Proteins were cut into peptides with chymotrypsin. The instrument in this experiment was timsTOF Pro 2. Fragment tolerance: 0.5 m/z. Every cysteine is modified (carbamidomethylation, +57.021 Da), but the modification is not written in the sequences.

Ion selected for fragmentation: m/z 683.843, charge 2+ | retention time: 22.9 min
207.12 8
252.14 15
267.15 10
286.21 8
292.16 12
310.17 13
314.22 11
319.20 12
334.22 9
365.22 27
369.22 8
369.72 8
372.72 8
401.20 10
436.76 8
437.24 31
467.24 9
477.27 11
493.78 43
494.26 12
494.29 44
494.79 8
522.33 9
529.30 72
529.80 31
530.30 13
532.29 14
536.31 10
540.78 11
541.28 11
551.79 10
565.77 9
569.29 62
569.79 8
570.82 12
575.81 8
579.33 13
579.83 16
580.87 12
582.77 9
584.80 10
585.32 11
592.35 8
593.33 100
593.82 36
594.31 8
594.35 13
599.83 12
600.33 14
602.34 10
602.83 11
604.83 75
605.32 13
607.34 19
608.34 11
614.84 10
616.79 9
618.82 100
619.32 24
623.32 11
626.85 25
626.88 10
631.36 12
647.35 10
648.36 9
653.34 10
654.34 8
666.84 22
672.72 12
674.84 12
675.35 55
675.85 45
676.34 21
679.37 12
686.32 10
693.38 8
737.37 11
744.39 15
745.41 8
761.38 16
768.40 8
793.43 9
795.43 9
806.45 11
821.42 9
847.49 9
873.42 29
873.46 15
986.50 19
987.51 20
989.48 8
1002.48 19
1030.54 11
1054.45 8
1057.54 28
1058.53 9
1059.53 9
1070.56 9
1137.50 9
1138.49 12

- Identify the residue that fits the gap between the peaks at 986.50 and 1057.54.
  Spacing 71.04 -> alanine (A), residue mass 71.04.

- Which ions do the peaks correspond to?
  310.17: y2 +QY, 494.29: y4 +LA, 623.32: y5 +E, 1002.48: y8 +ELH, 626.85: y10 2+ +HL, 252.14: b2 +NH, 365.22: b3 +L, 607.34: b5 +EL, 744.39: b6 +H, 372.72: b6 2+, 986.50: b8 +EL, 493.78: b8 2+, 1057.54: b9 +A, 529.30: b9 2+, 593.33: b10 2+ +Q, 292.16: y2-H2O, 605.32: y5-H2O, 437.24: y7 2+ or b7 2+, 477.27: y4-NH3 or b4-NH3, 873.42: y7 or b7, 674.84: precursor-H2O 2+, 745.41: b6 isotope, 1058.53: b9 isotope

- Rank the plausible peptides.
  NHLELHELAQY (99%)

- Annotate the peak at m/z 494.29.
  m/z 494.29: y4, the last 4 residues (LAQY), charge 1+.

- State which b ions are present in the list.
  b2, b3, b5, b6, b8, b9 and b10.